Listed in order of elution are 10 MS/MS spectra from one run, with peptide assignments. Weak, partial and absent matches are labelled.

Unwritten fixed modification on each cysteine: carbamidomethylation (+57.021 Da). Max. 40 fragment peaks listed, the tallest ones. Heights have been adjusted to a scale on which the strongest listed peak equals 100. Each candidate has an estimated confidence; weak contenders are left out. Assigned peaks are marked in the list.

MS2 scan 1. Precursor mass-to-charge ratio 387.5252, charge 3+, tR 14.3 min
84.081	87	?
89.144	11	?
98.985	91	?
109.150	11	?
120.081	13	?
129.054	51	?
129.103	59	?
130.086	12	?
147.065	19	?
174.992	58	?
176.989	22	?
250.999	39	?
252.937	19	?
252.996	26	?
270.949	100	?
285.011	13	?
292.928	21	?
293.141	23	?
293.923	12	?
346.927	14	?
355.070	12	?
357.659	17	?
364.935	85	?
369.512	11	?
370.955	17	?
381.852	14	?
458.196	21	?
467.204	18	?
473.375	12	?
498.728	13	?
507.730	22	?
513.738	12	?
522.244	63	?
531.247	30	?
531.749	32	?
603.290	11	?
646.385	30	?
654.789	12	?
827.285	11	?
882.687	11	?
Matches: no peptide assigned

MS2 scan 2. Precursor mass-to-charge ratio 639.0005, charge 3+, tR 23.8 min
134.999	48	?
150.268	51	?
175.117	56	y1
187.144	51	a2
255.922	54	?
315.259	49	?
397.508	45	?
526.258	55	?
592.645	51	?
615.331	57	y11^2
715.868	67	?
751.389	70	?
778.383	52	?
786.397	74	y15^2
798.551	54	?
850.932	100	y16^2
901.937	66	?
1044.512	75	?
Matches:
#1 LTEAAAEGKGEEKQAVQR [60%]

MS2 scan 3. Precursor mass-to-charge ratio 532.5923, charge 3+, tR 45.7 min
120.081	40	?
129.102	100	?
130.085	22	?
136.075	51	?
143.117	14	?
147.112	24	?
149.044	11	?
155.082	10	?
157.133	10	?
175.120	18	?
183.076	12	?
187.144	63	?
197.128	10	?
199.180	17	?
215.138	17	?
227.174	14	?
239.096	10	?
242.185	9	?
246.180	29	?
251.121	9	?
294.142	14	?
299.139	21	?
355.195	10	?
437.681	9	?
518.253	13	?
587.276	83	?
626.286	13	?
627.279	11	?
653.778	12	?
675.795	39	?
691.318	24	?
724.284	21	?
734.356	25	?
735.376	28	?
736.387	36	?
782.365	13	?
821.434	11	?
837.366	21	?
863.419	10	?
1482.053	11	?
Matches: no reliable match

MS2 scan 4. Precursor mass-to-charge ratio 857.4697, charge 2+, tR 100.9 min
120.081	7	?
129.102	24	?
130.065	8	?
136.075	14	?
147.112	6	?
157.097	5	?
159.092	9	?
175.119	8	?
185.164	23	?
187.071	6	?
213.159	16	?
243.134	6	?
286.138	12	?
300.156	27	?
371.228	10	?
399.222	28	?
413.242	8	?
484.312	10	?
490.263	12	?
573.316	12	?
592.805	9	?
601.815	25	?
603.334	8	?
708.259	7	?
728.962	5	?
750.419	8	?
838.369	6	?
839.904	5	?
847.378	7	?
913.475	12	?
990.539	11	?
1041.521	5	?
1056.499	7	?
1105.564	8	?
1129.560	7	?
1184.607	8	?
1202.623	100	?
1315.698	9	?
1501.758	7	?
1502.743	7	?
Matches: unassigned

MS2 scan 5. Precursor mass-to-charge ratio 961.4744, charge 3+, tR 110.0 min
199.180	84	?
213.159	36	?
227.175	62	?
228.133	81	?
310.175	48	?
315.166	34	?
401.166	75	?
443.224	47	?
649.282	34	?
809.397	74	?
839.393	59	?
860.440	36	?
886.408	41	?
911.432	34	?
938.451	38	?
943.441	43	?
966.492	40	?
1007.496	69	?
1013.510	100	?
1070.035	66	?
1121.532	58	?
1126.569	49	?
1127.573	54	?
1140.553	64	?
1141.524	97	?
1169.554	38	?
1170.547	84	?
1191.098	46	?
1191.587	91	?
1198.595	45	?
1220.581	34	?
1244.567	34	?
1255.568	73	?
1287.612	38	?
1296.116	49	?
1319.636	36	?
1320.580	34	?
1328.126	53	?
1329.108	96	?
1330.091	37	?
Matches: no peptide assigned

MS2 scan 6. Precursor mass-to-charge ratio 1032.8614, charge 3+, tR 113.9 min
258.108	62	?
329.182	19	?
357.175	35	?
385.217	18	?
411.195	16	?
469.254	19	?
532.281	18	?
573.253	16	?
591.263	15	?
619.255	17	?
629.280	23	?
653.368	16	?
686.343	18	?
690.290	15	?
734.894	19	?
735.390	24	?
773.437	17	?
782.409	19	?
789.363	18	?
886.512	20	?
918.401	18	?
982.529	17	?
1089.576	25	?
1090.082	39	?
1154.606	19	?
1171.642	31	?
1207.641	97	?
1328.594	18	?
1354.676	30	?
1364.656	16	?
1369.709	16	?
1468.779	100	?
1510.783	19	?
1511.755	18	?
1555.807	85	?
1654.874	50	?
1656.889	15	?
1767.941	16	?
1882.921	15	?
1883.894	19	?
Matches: not identified

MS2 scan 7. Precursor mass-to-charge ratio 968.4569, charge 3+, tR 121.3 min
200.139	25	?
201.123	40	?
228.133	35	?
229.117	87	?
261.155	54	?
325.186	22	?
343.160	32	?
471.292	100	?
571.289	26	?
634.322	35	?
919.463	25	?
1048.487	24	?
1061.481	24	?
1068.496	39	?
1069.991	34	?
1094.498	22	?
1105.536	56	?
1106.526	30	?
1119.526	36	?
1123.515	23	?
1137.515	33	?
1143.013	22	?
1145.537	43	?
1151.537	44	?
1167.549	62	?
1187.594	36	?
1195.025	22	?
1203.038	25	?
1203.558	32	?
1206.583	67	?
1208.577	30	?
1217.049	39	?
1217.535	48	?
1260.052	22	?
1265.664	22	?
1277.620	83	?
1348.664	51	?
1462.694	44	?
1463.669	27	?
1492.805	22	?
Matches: none found
A peptide near this m/z would explain some peaks: IGVGFNAATGEWVNMIEK [z=2] - 634.322: y5; 1105.536: y9; 1206.583: y10; 1277.620: y11; 1348.664: y12; 1462.694: y13

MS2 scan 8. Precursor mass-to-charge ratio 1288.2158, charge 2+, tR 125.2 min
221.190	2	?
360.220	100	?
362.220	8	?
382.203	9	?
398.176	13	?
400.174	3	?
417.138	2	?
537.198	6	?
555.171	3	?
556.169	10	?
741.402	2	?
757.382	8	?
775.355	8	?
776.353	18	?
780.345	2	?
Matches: unidentified

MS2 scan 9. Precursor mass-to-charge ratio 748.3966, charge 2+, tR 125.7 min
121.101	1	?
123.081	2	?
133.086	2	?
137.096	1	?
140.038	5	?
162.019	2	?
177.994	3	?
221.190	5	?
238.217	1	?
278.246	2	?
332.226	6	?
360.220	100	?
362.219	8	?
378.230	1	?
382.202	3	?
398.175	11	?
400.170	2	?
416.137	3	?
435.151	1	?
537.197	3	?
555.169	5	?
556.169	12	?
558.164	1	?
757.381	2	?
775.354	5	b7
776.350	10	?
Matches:
#1 SEDSISRMLKTTK [35%]

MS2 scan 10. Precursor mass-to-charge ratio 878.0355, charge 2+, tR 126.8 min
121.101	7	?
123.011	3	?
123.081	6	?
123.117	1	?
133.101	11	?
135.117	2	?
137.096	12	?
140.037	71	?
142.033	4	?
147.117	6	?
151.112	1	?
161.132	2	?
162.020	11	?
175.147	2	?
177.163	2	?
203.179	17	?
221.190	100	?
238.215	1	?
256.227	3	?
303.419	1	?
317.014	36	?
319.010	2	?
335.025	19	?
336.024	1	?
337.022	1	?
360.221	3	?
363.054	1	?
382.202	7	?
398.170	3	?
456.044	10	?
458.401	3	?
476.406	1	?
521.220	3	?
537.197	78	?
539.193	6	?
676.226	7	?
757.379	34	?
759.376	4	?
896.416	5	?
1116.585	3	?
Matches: no confident match

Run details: In terms of species, the sample is from Bacillus atrophaeus ATCC 9372. Recorded for this sample: strain: ATCC 9372; material: spores; extract: SDS-PAGE single band, trypsin digest. Proteins were subjected to digestion with trypsin. Analysis was carried out on Q Exactive HF.